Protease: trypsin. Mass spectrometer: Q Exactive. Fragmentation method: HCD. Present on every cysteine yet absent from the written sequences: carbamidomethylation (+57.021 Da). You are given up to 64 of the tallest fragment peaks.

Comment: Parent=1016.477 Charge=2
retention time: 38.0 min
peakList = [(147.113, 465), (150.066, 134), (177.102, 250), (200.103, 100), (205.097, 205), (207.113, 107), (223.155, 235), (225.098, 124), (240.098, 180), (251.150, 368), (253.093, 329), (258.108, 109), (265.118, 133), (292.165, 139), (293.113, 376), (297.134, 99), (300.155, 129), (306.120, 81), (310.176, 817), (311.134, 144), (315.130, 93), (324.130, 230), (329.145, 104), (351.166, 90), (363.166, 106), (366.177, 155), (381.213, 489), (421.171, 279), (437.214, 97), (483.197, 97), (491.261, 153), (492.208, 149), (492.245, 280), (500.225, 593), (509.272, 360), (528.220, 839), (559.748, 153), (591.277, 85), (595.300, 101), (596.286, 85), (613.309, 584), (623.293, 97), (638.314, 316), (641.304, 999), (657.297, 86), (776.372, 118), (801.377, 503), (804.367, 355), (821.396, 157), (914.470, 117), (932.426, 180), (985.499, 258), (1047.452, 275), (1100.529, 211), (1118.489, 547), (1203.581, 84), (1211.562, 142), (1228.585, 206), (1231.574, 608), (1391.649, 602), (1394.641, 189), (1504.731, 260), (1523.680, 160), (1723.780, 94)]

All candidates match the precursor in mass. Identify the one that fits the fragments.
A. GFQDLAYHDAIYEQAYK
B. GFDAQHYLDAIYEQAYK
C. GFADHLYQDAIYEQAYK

C.

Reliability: firm, 99%
Identified fragments: 147.113 [y1], 177.102 [a2], 200.103 [int. QA], 205.097 [b2], 223.155 [int. HL-CO], 225.098 [int. DH-CO], 240.098 [int. EQ-H2O], 251.150 [int. HL], 253.093 [int. DH], 258.108 [int. EQ], 265.118 [int. YE-CO], 292.165 [y2-H2O], 293.113 [int. YE], 300.155 [int. DAI], 310.176 [y2], 311.134 [int. EQA-H2O], 315.130 [int. QDA], 324.130 [int. ADH], 329.145 [int. EQA], 363.166 [int. QAY], 366.177 [int. DHL], 381.213 [y3], 421.171 [int. YEQ], 437.214 [int. ADHL], 491.261 [y4-H2O], 492.208 [int. YEQA], 492.245 [y4-NH3], 500.225 [a5], 509.272 [y4], 528.220 [b5], 559.748 [b10 2+], 613.309 [a6], 623.293 [b6-H2O], 638.314 [y5], 641.304 [b6], 776.372 [a7], 801.377 [y6], 804.367 [b7], 821.396 [y13 2+], 932.426 [b8], 985.499 [y8], 1047.452 [b9], 1100.529 [y9], 1118.489 [b10], 1203.581 [a11], 1211.562 [y10-NH3], 1228.585 [y10], 1231.574 [b11], 1391.649 [y11], 1394.641 [b12], 1504.731 [y12], 1523.680 [b13]